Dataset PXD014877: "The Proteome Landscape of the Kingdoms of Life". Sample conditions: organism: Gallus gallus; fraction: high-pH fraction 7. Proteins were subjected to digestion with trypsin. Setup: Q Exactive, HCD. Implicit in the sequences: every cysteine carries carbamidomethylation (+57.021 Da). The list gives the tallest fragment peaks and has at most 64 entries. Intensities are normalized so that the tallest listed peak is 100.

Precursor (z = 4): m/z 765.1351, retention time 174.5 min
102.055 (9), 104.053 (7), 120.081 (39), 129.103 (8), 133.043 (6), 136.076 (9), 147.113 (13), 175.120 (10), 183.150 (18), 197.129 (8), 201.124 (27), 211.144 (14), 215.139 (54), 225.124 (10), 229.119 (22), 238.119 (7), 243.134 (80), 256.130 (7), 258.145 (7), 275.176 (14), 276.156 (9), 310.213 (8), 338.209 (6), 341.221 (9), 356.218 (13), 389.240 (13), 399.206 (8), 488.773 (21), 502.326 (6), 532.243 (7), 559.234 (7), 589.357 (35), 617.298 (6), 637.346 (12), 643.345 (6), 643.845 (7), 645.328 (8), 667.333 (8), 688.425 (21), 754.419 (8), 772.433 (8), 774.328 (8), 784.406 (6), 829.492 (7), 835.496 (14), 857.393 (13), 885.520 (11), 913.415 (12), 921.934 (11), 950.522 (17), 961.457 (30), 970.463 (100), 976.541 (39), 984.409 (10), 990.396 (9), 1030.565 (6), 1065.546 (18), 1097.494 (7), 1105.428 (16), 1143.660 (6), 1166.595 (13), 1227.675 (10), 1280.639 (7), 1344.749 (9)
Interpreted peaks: 976.541 y8+; 488.773 y8++; 147.113 y1+; 857.393 b15++; 984.409 b9+; 102.055 immonium E; 1344.749 y12+; 136.076 immonium Y; 129.103 y1-H2O+; 667.333 y5+; 104.053 immonium M; 1097.494 b10+
Leading candidate: HLEGMSEEAIM(+15.99)ELNLPTGIPIVYELDK 60%
Neutral mass: 3056.511 Da
Probable second peptide in the scan: EIIPPGFCTNTDDFVSLLEK, 3+, precursor 765.71. Ions: 243.134 b2+; 276.156 y2+; 356.218 b3+; 389.240 y3+; 502.326 y4+; 589.357 y5+; 688.425 y6+; 754.419 b7+; 835.496 y7+; 950.522 y8+; 1065.546 y9+; 1166.595 y10+; 1280.639 y11+